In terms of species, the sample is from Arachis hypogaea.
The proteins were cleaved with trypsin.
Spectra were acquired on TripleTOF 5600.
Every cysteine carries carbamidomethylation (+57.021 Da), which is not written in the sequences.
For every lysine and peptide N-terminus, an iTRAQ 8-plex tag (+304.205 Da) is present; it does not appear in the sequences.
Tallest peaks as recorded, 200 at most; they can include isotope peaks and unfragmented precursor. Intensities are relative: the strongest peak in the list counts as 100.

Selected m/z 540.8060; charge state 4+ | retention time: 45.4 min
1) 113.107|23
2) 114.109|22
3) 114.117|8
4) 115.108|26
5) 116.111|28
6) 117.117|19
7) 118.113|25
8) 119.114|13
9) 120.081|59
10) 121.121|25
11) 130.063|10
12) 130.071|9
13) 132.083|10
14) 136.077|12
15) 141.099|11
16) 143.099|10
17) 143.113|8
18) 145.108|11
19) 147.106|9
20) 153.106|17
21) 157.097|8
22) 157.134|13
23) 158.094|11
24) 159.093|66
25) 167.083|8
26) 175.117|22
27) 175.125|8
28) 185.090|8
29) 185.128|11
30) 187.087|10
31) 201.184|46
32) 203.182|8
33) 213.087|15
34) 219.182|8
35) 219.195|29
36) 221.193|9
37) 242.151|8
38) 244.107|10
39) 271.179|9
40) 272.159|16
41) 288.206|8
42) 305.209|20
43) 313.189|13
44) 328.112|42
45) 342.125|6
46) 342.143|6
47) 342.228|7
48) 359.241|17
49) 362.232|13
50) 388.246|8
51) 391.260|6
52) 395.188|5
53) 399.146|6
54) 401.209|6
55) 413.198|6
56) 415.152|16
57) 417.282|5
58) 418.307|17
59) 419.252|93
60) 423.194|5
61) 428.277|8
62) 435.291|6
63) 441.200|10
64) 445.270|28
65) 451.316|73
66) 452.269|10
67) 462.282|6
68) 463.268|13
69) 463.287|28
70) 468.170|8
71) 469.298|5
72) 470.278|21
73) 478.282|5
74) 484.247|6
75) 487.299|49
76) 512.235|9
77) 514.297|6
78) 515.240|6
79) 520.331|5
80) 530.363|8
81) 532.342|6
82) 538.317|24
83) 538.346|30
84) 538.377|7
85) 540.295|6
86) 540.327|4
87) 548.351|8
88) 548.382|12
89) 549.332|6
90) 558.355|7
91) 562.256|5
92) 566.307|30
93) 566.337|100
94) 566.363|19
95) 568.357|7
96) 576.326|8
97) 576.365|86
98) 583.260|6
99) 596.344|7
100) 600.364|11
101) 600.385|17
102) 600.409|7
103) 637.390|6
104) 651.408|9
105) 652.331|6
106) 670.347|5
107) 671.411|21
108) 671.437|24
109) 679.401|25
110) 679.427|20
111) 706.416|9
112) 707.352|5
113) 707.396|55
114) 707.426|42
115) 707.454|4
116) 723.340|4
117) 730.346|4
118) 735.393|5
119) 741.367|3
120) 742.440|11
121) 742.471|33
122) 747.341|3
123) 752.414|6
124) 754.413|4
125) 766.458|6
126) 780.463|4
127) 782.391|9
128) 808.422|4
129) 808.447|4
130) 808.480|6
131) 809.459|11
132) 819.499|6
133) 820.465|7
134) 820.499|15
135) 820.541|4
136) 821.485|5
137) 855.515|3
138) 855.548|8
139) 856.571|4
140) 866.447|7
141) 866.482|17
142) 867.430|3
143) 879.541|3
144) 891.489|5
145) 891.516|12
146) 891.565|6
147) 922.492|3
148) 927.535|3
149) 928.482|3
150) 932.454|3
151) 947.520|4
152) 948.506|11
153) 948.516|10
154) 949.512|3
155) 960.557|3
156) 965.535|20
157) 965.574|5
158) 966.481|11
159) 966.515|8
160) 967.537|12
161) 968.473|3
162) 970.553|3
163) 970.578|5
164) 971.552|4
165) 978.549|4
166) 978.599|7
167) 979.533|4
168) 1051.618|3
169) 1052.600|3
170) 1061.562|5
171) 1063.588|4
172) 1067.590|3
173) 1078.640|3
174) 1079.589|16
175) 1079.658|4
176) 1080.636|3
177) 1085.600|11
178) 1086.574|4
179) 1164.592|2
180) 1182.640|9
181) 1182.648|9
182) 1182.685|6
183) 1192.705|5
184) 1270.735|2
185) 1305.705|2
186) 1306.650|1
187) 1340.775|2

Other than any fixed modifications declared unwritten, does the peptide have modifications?
No, none to report.

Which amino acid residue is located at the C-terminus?
R, that is, arginine.

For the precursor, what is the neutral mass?
2159.195 Da. Working: subtract the proton mass 1.00728 from the m/z, then multiply by 4.

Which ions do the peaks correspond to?
y1	175.117
y2	288.206
y3	359.241
y4	487.299
y5	600.385
y6	671.411
y7	742.471
y8	855.548
y8^2+	428.277
y9	970.578
y10	1085.600
y11	1182.648
b1	362.232
b2	463.287
b3	576.365
b4	707.396
b5	820.499
b6	891.516
b7	978.549
y1-17	158.094
y2-17	271.179
y4-17	470.278
y10-18	1067.590
y17-17^2+	891.489
b2-18	445.270
b3-18	558.355
b7-18	960.557
a2	435.291
a3	548.382
internal-IAS	272.159
internal-AIQ	313.189
internal-PDD	328.112
internal-PDDL	441.200
internal-PDDLA	512.235
tag reporter	113.107
tag reporter	114.109
tag reporter	114.117
tag reporter	115.108
tag reporter	116.111
tag reporter	117.117
tag reporter	118.113
tag reporter	119.114
tag reporter	121.121

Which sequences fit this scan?
GTLMIASPDDLAAIQALR [0.99]

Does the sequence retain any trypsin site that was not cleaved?
None were missed.

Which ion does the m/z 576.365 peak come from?
For m/z 576.365, the assignment is b3: the first 3 residues (GTL), charge 1+.

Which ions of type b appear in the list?
b1, b2, b3, b4, b5, b6 and b7.